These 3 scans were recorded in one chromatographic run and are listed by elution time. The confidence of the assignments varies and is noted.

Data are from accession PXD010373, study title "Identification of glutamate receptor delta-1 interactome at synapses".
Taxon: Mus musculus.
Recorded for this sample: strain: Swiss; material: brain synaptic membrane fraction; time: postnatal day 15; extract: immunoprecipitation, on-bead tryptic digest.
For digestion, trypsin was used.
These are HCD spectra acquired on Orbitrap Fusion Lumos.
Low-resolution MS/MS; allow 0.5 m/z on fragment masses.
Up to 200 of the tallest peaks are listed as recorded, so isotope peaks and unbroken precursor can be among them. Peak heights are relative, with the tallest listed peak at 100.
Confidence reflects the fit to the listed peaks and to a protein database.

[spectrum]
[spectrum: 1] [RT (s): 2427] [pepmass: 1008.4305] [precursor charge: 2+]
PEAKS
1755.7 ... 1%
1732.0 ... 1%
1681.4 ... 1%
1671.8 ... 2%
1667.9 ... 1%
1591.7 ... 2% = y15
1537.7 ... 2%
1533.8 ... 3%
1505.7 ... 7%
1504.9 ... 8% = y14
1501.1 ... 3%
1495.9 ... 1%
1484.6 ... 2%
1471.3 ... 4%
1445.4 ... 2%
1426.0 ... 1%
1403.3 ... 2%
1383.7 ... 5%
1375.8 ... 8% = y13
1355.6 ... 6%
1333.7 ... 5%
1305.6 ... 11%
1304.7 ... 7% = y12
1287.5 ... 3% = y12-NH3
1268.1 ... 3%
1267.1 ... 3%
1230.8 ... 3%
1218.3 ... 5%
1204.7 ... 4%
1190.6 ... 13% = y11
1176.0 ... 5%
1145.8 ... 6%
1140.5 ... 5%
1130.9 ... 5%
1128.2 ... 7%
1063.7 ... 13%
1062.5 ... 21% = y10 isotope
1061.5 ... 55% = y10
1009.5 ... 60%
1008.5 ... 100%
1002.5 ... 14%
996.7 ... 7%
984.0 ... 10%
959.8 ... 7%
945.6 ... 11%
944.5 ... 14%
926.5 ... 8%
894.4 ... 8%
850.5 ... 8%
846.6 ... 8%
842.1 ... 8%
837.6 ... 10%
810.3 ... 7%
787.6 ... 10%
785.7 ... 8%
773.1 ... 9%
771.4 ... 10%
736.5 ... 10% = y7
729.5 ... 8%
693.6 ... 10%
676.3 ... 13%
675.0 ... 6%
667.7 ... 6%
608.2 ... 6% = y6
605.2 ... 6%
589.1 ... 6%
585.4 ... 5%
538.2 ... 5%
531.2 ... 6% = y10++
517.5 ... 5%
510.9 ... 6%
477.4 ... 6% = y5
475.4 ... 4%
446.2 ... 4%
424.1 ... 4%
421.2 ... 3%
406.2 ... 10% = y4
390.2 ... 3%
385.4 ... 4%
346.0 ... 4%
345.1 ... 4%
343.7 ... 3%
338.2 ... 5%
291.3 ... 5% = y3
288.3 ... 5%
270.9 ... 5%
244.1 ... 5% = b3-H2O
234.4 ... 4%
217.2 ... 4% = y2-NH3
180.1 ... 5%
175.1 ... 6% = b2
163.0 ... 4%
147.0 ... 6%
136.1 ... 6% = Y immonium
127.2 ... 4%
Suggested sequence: SSSYSEANEPDLQMAN[Deamidated]GSK
Certainty: very high, 98%

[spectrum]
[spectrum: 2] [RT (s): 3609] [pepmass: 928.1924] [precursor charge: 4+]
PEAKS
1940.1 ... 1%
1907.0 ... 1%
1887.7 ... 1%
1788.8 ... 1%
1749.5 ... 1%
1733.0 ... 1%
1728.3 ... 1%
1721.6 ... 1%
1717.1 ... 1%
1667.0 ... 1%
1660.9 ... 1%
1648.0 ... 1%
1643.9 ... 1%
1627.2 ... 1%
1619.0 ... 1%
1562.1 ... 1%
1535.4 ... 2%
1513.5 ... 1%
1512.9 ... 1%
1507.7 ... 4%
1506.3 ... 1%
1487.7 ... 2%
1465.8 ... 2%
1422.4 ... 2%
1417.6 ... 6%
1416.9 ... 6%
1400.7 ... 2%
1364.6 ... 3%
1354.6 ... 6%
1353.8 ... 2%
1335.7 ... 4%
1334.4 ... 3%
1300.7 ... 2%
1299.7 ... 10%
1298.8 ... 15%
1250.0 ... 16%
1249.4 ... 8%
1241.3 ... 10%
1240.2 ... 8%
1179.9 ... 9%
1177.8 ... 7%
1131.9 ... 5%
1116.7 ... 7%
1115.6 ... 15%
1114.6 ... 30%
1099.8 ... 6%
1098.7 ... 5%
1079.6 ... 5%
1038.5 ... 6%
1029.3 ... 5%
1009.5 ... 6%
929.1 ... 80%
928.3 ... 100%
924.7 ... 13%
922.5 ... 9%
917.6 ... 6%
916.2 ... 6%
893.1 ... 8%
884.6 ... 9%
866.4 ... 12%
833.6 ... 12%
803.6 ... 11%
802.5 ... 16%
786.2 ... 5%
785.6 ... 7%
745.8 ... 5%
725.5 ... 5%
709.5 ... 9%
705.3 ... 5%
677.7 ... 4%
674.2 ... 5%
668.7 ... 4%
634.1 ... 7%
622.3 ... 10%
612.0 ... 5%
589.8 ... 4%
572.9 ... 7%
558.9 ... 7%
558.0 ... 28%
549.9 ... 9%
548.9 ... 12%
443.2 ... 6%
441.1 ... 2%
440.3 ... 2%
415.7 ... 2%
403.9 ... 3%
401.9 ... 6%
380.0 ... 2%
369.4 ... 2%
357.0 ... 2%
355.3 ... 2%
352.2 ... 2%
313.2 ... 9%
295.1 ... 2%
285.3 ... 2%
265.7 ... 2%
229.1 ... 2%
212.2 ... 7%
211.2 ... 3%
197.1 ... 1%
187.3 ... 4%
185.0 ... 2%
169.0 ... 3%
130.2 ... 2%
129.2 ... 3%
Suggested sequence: unknown

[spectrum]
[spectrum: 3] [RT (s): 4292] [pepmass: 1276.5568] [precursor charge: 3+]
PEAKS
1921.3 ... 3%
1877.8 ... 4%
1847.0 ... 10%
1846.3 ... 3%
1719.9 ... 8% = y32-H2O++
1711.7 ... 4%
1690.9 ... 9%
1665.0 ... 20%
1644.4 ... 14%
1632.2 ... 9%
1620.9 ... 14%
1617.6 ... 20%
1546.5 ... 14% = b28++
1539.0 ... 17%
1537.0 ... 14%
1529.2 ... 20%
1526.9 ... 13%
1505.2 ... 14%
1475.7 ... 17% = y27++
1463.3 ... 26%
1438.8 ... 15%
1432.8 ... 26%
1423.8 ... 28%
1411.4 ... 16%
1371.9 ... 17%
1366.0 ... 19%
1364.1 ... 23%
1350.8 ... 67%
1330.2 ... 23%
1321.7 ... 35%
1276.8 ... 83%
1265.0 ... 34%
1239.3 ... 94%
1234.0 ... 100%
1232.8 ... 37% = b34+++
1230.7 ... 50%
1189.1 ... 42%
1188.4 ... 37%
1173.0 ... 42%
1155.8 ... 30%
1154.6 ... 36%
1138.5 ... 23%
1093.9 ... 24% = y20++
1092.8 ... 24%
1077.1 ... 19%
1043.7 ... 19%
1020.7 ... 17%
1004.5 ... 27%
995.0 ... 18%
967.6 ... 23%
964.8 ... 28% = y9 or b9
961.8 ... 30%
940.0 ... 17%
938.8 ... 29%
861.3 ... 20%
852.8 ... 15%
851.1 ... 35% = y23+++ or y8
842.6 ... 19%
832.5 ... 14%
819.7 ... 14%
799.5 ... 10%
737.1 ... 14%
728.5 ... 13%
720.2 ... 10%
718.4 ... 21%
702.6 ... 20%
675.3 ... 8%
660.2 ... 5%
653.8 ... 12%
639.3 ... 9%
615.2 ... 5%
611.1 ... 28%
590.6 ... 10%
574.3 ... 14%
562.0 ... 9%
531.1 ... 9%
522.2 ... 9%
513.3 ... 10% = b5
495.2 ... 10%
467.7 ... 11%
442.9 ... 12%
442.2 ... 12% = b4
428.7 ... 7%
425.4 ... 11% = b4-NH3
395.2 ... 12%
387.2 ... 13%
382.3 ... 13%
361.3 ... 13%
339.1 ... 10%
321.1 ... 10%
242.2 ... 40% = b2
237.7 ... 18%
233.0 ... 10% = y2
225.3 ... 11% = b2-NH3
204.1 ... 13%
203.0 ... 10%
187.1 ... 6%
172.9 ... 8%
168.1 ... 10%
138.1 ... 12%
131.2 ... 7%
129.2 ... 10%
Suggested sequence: LQEAANYSSPQSYDSDSNSNSHHDDILDSSLESTL isolated at M+1
Certainty: low, 60%
Also possible: LQEAAN[Deamidated]YSSPQSYDSDSNSNSHHDDILDSSLESTL - very low, 10%